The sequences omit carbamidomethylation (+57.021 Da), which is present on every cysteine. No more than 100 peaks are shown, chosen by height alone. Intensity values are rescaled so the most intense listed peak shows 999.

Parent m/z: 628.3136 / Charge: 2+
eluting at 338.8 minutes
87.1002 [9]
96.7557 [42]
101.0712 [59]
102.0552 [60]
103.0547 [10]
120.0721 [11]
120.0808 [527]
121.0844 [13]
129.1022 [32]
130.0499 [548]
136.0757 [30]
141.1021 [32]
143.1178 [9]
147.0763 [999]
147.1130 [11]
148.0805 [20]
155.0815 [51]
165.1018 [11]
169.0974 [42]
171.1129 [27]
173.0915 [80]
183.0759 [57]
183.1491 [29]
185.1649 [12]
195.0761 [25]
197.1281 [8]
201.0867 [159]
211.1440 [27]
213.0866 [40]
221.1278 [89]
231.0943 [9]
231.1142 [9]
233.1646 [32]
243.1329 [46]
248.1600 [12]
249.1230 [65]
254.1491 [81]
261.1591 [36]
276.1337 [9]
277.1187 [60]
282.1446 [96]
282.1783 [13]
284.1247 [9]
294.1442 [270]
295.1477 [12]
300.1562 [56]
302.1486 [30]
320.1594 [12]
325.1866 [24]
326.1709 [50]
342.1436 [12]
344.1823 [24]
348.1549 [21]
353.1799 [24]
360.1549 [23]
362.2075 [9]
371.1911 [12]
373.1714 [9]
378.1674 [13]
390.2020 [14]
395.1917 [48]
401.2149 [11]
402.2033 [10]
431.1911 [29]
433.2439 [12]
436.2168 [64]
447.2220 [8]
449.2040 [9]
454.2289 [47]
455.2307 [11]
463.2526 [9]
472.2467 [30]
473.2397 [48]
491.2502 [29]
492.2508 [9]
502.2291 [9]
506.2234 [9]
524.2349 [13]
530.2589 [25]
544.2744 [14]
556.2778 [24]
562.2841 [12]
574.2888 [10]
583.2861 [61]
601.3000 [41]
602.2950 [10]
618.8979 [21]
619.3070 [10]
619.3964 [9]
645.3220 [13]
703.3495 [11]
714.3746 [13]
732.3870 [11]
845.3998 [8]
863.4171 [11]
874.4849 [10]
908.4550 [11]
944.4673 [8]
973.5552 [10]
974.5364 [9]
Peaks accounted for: 147.0763 = y1 +Q; 294.1442 = y2 +F; 395.1917 = y3 +T; 524.2349 = y4 +E; 201.0867 = b2 +EA; 300.1562 = b3 +V; 371.1911 = b4 +A; 619.3070 = b6 +TF; 732.3870 = b7 +L; 130.0499 = y1-NH3; 276.1337 = y2-H2O; 277.1187 = y2-NH3; 378.1674 = y3-NH3; 506.2234 = y4-H2O; 183.0759 = b2-H2O; 282.1446 = b3-H2O; 353.1799 = b4-H2O; 454.2289 = b5-H2O; 601.3000 = b6-H2O; 714.3746 = b7-H2O; 944.4673 = b9-H2O; 102.0552 = a1; 173.0915 = a2; 143.1178 = int AV-CO; 171.1129 = int AV; 221.1278 = int TF-CO; 231.1142 = int TF-H2O; 233.1646 = int FL-CO; 243.1329 = int LE; 249.1230 = int TF; 261.1591 = int FL; 302.1486 = int ATF-H2O; 320.1594 = int ATF; 326.1709 = int LET-H2O; 344.1823 = int LET; 362.2075 = int TFL; 390.2020 = int FLE; 433.2439 = int ATFL; 491.2502 = int TFLE; 101.0712 = immonium Q; 120.0808 = immonium F; 121.0844 = immonium F isotope; 148.0805 = y1 isotope; 295.1477 = y2 isotope; 455.2307 = b5-H2O isotope; 492.2508 = int TFLE isotope
Rank 1: EAVATFLETFQ [0.99]
Modifications: none; Molecular formula: C58H86N12O19; Share of listed intensity explained: 77%; Bonds covered: 8 of 10; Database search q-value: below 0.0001; Residues whose order the peaks leave open: E1-A2, T5-F6

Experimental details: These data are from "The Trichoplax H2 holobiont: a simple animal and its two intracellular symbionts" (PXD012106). Biological source: Trichoplax sp. H2. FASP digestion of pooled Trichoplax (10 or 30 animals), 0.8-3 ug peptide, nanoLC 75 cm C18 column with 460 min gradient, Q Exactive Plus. Conditions of this sample: material: whole animals. The digest was prepared with trypsin. The data were collected using HCD fragmentation.